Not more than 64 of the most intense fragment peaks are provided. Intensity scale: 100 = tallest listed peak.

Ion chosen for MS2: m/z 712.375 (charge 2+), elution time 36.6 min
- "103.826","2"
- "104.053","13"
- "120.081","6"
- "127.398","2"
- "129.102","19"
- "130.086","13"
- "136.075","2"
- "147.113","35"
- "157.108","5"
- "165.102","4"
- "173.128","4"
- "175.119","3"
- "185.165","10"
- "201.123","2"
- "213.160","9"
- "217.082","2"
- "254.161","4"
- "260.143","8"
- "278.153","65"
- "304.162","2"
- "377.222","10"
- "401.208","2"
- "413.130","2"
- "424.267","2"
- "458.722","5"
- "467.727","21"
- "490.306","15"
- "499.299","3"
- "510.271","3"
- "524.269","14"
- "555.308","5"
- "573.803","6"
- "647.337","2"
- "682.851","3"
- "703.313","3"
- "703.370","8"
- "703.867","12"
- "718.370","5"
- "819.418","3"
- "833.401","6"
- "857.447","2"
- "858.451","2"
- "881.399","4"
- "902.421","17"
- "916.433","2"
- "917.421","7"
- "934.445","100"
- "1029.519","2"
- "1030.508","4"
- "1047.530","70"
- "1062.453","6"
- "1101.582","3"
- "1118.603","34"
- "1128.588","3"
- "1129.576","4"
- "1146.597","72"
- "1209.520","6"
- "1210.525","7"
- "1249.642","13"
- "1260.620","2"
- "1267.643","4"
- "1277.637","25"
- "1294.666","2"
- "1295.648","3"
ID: RPGLMYTDLVMK
Certainty: 99%
Mods: none
Formula: C63H106N16O17S2
Monoisotopic mass: 1422.7363 Da
Bonds covered: 10 of 11
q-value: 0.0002
Order not fixed by the main ion series: G3-L4
Annotated peaks: {"104.053": "immonium M", "129.102": "y1-H2O+", "130.086": "y1-NH3+", "136.075": "immonium Y", "147.113": "y1+", "185.165": "internal LV-CO", "213.160": "internal LV", "217.082": "internal TD", "254.161": "b2+", "260.143": "y2-H2O+", "278.153": "y2+", "377.222": "y3+", "401.208": "b7-H2O++", "424.267": "b4+", "458.722": "b8-H2O++", "467.727": "b8++", "490.306": "y4+", "524.269": "b9++", "555.308": "b5+", "573.803": "b10++", "703.370": "parent-H2O++", "703.867": "parent-NH3++", "718.370": "b6+", "819.418": "b7+", "916.433": "b8-H2O+", "917.421": "b8-NH3+", "934.445": "b8+", "1029.519": "b9-H2O+", "1030.508": "b9-NH3+", "1047.530": "b9+", "1118.603": "a10+", "1128.588": "b10-H2O+", "1129.576": "b10-NH3+", "1146.597": "b10+", "1249.642": "y11-H2O+", "1260.620": "b11-NH3+", "1267.643": "y11+", "1277.637": "b11+"}

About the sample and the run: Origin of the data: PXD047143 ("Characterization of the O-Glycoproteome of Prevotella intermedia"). The analysed material came from Prevotella intermedia ATCC 25611 = DSM 20706. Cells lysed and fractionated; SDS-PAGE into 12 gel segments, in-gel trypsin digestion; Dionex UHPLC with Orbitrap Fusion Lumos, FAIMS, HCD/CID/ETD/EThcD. Experimental condition: strain: ATCC 25611. The digest was prepared with trypsin. The mass spectrometer used was Orbitrap Fusion Lumos, with HCD as the fragmentation method.